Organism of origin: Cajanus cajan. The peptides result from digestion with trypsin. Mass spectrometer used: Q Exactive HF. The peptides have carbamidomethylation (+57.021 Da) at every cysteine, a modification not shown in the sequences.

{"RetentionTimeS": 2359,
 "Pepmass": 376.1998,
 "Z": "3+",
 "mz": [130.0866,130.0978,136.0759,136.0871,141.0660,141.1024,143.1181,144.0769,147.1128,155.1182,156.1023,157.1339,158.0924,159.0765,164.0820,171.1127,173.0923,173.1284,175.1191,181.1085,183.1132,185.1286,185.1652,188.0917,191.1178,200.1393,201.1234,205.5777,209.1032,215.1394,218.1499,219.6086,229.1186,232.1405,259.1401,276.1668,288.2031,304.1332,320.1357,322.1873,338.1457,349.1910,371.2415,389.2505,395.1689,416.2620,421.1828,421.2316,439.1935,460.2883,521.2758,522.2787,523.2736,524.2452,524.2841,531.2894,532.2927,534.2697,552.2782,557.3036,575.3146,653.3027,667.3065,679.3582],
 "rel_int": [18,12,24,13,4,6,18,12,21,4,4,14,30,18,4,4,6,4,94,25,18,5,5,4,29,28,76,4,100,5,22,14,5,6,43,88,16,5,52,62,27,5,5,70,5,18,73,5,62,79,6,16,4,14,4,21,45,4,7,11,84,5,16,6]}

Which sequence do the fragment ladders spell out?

Taking the precursor at m/z 376.1998 with its charge of 3+, we get a neutral mass of 1125.578 Da.

y fragments, read from the C-terminus, starting with one water and one proton (19.018):
y1 175.1191: +156.1013 = R
y2 276.1668: +101.0477 = T
y3 389.2505: +113.0837 = L/I
y4 460.2883: +71.0378 = A
y5 575.3146: +115.0263 = D
Last y -> MH+ (whole peptide): 551.27 = an open gap

From a start of one proton (1.007), the b ions read from the N-terminal end:
b2 209.1032: +208.0959 = a mass that would fit A + H
b3 338.1457: +129.0425 = E
b4 439.1935: +101.0478 = T
b5 552.2782: +113.0847 = L/I
b6 667.3065: +115.0283 = D

That gives <gap 208.0959>ETLDALTR; these steps do not settle the rest. I and L are not distinguished.

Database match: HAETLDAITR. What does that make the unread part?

208.0959 = HA (calculated 208.096)
The whole peptide comes to 1125.578 Da, against 1125.578 measured.

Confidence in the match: firm, 99%
Ion assignments: 175.1191 y(1); 276.1668 y(2); 389.2505 y(3); 460.2883 y(4); 575.3146 y(5); 209.1032 b(2); 338.1457 b(3); 439.1935 b(4); 552.2782 b(5); 667.3065 b(6); 158.0924 y(1)-NH3; 259.1401 y(2)-NH3; 371.2415 y(3)-H2O; 557.3036 y(5)-H2O; 320.1357 b(3)-H2O; 421.1828 b(4)-H2O; 534.2697 b(5)-H2O; 181.1085 a(2); 524.2841 a(5); 157.1339 int(AI-CO); 185.1286 int(AI); 201.1234 int(LD-CO); 215.1394 int(TL); 229.1186 int(LD)